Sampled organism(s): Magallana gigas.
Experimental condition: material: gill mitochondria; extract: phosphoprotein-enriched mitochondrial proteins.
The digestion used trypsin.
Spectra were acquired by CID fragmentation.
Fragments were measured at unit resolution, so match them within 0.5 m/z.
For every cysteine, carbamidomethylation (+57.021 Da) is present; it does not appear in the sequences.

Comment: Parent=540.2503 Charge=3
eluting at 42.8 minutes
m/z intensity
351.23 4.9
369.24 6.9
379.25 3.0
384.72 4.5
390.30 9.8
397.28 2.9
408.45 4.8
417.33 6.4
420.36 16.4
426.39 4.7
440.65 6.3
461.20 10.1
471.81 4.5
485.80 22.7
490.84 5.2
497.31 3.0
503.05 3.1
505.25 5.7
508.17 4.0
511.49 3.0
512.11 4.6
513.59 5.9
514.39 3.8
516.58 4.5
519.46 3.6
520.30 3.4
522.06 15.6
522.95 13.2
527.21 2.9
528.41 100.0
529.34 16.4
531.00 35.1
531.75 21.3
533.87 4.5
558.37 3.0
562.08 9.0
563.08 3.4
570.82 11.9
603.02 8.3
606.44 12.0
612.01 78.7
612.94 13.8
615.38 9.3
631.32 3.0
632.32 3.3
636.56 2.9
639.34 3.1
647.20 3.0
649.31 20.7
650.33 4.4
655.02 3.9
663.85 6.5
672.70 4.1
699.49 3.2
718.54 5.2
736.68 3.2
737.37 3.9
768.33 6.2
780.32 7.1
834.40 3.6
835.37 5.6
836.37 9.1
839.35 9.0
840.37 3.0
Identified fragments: 390.30 y3, 461.20 y4, 649.31 y6, 780.32 y7, 639.34 b6, 768.33 b7, 839.35 b8, 420.36 b8^2, 485.80 b9^2, 615.38 b12^2, 631.32 y6-H2O, 508.17 b5-H2O, 570.82 b11-H2O^2, 606.44 b12-H2O^2, 650.33 y6 M+1, 840.37 b8 M+1
Possible peptides:
* THSEALEAMSTADQK (very strong)
Formula: C65H107N19O27S
Mass error: -0.9 ppm
Matched intensity: 24%
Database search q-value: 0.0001
Neutral mass: 1617.729 Da
Residues the ladder does not order: T1-L6, S10-T11, D13-K15